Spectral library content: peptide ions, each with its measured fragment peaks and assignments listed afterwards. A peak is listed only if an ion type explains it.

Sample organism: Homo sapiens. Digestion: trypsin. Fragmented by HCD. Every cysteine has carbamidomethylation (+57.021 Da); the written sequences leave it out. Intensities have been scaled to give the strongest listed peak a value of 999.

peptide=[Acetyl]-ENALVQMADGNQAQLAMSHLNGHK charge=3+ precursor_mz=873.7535
228.135   89 "internal-VQ"
268.093   277 "b2-H2O"
286.103   308 "b2"
339.130   317 "b3-H2O"
357.141   999 "b3"
452.213   138 "b4-H2O"
453.198   91 "b4-NH3"
455.238   92 "y4"
470.224   318 "b4"
569.296   103 "b5"
705.381   101 "y6"
792.412   187 "y7"
803.399   129 "y15^2"
896.430   130 "y17^2"
923.450   187 "y8"
961.951   126 "y18^2"
994.487   276 "y9"
1016.980   91 "y19-H2O^2"
1017.471   274 "b19-H2O^2"
1025.993   80 "y19^2"
1075.516   155 "y20^2"
1107.577   209 "y10"
1218.613   117 "y11-NH3"
1228.552   87 "b23-NH3^2"
1235.639   145 "y11"
1306.666   188 "y12"
Match confidence: firm

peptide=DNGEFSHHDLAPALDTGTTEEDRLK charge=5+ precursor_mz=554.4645
102.056   293 "immonium E"
120.081   203 "immonium F"
129.103   206 "y1-H2O"
141.103   194 "internal-AP-CO"
147.113   250 "y1"
159.078   180 "internal-TG"
169.098   297 "internal-AP"
189.088   210 "internal-DT-CO"
217.083   242 "internal-DT"
230.078   218 "b2"
397.208   205 "internal-DLAP"
416.301   169 "y3"
445.736   187 "y7^2"
496.261   206 "y8^2"
520.198   262 "b9^2"
524.769   493 "y9^2"
575.295   517 "y10^2"
576.738   284 "b10^2"
603.746   256 "b11-NH3^2"
612.261   999 "b11^2"
623.802   421 "y11-H2O^2"
632.806   643 "y11^2"
660.371   235 "y5"
660.788   197 "b12^2"
661.284   209 "b12^2 M+1"
680.344   178 "y12-H2O^2"
696.305   561 "b13^2"
789.415   316 "y6"
890.465   332 "y7"
1048.535   197 "y9"
1223.513   333 "b11"
Match confidence: firm